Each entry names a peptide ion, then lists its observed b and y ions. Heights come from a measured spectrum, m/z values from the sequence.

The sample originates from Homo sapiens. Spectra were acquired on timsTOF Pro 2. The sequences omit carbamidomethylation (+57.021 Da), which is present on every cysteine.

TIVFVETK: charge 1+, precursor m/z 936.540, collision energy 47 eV
377.203 537 y3+
560.344 597 b5+
623.340 708 y5+
689.387 999 b6+
722.408 574 y6+
790.435 485 b7+

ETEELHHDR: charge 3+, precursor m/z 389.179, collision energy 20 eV
282.635 669 y4++
339.178 995 y5++
403.699 636 y6++
427.205 999 y3+
468.220 759 y7++
518.744 498 y8++
564.264 530 y4+
677.348 400 y5+
806.390 404 y6+

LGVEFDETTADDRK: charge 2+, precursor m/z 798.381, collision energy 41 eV
533.268 696 y4+
546.292 581 b5+
604.305 400 y5+
661.319 999 b6+
705.353 757 y6+
790.362 236 b7+
806.400 345 y7+
935.443 194 y8+
992.457 502 b9+
1050.470 139 y9+
1197.538 527 y10+
1326.581 448 y11+

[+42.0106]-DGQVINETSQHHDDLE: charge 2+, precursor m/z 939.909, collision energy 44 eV
628.257 444 y5+
669.320 999 b6+
765.316 666 y6+
798.363 638 b7+
893.375 389 y7+
899.411 805 b8+
980.407 703 y8+
1081.454 870 y9+
1210.497 712 y10+
1251.560 398 b11+

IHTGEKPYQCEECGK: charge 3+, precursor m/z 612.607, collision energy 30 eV
251.150 525 b2+
364.165 704 y3+
493.208 414 y4+
585.731 732 y9++
649.779 479 y10++
742.811 368 y12++
782.281 433 y6+
793.335 350 y13++
861.864 741 y14++
910.339 999 y7+
1170.455 350 y9+